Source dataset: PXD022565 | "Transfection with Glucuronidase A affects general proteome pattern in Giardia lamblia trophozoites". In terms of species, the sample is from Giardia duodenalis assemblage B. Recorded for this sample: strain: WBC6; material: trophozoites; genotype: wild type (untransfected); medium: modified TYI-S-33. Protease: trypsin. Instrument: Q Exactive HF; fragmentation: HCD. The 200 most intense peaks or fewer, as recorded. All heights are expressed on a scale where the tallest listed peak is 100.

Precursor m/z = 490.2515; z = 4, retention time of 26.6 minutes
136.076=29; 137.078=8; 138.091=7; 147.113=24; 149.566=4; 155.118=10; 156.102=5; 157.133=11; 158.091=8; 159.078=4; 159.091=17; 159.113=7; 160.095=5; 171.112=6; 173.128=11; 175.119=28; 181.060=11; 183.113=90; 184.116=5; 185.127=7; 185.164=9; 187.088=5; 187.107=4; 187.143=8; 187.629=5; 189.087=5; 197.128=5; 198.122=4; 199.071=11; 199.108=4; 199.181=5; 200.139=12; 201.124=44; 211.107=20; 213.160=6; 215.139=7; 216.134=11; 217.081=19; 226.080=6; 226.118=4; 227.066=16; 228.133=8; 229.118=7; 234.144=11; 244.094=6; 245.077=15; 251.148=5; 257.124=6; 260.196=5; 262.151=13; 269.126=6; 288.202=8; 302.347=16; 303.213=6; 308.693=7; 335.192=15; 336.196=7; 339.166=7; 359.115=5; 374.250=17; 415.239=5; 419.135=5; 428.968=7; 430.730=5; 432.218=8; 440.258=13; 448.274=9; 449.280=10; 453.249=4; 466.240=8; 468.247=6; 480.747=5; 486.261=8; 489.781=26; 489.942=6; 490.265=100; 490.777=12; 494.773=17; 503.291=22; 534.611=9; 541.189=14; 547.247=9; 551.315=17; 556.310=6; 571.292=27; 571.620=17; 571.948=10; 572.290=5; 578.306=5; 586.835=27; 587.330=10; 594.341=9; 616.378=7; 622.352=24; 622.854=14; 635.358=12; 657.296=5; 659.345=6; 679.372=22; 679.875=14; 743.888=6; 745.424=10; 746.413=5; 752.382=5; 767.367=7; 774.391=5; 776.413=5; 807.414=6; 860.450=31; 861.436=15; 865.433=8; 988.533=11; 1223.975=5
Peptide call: EVQDENAALKDELEAKR [very high, 99%]
Molecular formula: C81H136N24O32
Backbone bonds with an ion: 15 of 16
Precursor neutral mass: 1956.977 Da
Order not fixed by the main ion series: E1-V2
Interpreted peaks:
175.119 → y1
303.213 → y2
374.250 → y3
187.629 → y3^2
503.291 → y4
616.378 → y5
308.693 → y5^2
745.424 → y6
860.450 → y7
430.730 → y7^2
988.533 → y8
494.773 → y8^2
551.315 → y9^2
586.835 → y10^2
622.352 → y11^2
415.239 → y11^3
679.372 → y12^2
453.249 → y12^3
743.888 → y13^2
534.611 → y14^3
865.433 → y15^2
229.118 → b2
158.091 → y1-NH3
486.261 → y4-NH3
211.107 → b2-H2O
339.166 → b3-H2O
201.124 → a2
257.124 → internal NAA
622.854 → y11^2 iso1
679.875 → y12^2 iso1